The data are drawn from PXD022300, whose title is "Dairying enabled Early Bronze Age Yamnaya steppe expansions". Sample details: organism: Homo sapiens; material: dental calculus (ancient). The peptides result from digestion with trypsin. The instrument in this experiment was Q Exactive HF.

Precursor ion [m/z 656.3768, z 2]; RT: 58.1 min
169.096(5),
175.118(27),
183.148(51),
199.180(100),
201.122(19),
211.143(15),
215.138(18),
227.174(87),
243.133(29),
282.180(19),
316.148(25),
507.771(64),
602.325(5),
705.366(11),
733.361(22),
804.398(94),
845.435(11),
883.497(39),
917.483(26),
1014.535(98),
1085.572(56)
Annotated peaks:
175.118 y1
602.325 y5
733.361 y6
804.398 y7
917.483 y8
1014.535 y9
507.771 y9^2
1085.572 y10
227.174 b2
199.180 a2
169.096 internal AP
183.148 internal PI-CO
211.143 internal PI
282.180 internal IAP
Candidate sequences:
1. LIAPIAMEQGLR | 0.99
Molecular formula: C58H102N16O16S; Intensity explained: 81%; Bond coverage: 7 of 11; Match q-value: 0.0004; Observed mass: 1310.739 Da; Residues whose order the peaks leave open: E8-L11